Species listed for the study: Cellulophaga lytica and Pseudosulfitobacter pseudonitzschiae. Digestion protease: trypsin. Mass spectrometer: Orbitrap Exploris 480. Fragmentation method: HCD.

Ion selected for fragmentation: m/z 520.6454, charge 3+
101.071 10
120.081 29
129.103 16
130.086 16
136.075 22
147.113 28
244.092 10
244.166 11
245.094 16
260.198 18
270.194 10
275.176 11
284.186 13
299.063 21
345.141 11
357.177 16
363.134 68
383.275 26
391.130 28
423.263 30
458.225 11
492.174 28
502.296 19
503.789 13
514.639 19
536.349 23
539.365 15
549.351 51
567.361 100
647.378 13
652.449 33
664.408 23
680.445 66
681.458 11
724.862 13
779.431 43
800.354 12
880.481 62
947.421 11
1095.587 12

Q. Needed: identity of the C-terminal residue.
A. Lysine (K)

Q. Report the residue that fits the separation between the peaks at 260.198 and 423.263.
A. Here the gap is 163.065, a match for tyrosine (Y) with its residue mass of 163.063.

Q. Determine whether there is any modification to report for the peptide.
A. No reportable modification.

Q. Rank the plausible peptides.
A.
- LRLPSLTDQIYIK, very high

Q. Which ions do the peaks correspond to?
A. b5 = 567.361 | b6 = 680.445 | y7 = 880.481 | b5-H2O = 549.351 | y6 = 779.431 | a6 = 652.449 | y3 = 423.263 | y1 = 147.113 | b3 = 383.275 | y4 = 536.349 | y5 = 664.408 | immonium Y = 136.075 | prec-H2O^3+ = 514.639 | y2 = 260.198 | y1-NH3 = 130.086 | int DQI = 357.177 | y1-H2O = 129.103 | a5 = 539.365 | b9-H2O^2+ = 503.789 | y5-NH3 = 647.378 | b5^2+ = 284.186 | int TDQ = 345.141 | b5-H2O^2+ = 275.176 | int LTDQ = 458.225 | int DQ = 244.092 | b2 = 270.194 | immonium Q = 101.071

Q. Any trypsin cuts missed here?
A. missed=1; after R2.

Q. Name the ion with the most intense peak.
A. m/z 567.361, ion b5, the first 5 residues (LRLPS), charge 1+.